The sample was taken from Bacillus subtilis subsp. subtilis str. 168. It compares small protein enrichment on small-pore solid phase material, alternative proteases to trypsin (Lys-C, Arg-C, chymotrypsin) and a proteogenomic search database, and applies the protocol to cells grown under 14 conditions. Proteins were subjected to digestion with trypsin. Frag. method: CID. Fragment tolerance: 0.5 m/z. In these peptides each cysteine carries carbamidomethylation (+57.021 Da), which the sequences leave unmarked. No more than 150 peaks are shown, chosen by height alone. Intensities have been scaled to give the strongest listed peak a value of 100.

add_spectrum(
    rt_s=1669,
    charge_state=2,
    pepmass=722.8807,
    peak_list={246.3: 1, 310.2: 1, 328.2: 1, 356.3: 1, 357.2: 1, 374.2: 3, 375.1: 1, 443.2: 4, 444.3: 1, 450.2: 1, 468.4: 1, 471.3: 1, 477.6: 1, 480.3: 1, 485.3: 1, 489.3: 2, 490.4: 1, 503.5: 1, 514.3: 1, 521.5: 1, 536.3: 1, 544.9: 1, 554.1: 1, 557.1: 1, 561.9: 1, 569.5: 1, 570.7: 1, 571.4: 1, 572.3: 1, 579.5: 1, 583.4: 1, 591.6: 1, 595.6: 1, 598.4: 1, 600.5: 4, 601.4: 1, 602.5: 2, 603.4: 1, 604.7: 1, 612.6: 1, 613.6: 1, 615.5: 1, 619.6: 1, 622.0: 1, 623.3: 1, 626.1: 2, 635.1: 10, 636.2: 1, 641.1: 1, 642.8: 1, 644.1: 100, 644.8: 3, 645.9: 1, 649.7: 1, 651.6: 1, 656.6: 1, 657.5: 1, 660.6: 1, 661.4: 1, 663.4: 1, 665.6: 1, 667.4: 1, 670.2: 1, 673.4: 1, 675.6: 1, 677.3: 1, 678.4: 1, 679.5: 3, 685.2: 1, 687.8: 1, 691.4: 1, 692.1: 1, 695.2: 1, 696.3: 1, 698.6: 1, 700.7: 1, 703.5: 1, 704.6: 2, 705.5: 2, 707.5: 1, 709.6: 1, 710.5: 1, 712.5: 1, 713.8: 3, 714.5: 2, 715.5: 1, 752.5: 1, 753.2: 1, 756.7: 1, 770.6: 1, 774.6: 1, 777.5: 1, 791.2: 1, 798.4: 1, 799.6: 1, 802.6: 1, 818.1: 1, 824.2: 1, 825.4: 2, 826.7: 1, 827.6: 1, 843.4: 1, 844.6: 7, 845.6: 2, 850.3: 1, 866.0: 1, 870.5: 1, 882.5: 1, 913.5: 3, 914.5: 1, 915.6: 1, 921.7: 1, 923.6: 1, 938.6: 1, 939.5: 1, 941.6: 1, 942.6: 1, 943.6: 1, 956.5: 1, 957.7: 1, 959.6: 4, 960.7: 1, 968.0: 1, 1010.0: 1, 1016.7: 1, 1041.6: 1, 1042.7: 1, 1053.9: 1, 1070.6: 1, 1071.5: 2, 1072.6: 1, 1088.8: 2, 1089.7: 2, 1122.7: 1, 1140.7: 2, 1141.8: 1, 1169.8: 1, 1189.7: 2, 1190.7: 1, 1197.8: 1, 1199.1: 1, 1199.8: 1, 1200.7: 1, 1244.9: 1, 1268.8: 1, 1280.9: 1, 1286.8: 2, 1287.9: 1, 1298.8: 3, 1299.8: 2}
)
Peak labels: 489.3 (y4); 844.6 (y7); 959.6 (y8); 1088.8 (y9); 1189.7 (y10); 1286.8 (y11); 644.1 (y11²⁺); 679.5 (y12²⁺); 1071.5 (b10); 600.5 (b11²⁺); 1298.8 (b12); 635.1 (y11-H2O²⁺); 490.4 (y4 M+1); 845.6 (y7 M+1); 960.7 (y8 M+1); 1072.6 (b10 M+1); 1089.7 (y9 M+1); 1190.7 (y10 M+1); 1287.9 (y11 M+1); 1299.8 (b12 M+1)
Best candidate: SAPTEDELIDKVK (prob. 0.99)
Share of listed intensity explained: 63%; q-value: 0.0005; From protein: UPF0741 protein YwzC (ywzC, O32280); Position in protein: 57-69; Species: Bacillus subtilis